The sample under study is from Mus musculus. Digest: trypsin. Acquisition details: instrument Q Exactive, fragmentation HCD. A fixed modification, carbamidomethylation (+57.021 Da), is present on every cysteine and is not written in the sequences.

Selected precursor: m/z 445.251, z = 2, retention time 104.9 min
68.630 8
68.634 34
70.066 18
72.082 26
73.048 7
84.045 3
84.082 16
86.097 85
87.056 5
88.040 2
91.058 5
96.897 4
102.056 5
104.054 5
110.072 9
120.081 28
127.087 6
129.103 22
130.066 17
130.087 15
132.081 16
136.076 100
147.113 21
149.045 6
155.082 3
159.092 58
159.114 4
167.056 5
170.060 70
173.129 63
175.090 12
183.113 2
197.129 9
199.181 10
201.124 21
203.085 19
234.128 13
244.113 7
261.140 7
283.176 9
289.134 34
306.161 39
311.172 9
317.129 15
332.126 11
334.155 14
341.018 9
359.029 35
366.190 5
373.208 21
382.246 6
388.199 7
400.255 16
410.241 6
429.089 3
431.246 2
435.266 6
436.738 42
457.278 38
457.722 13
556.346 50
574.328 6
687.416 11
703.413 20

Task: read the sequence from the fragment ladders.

At charge 2+, a precursor m/z of 445.251 gives a neutral mass of 888.487 Da.

y ladder (C-terminus first), start = water + proton (19.018):
y1 147.113: +128.095 = K
y? 400.255: +253.142 = a gap consistent with P + R
y? 457.278: +57.023 = G
y? 556.346: +99.068 = V
y? 703.413: +147.067 = F
Between the last y ion and the whole peptide (MH+): 186.08 = W

These singly charged ions give only part of the sequence: WFVG[253.142]K.

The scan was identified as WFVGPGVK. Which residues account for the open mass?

The gap of 253.142 is PGV, calculated 253.143.
Its calculated mass is 888.486 Da, and the precursor gives 888.487.

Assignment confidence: 99%
Interpreted peaks: immonium W (159.092), y6 (556.346), precursor-NH3++ (436.738), a2 (306.161), y5 (457.278), immonium F (120.081), immonium V (72.082), y1-H2O (129.103), y1 (147.113), y7 (703.413), immonium P (70.066), immonium K-NH3 (84.082), y4 (400.255), y1-NH3 (130.087), b2 (334.155), int(VGPG) (311.172), y4-H2O (382.246)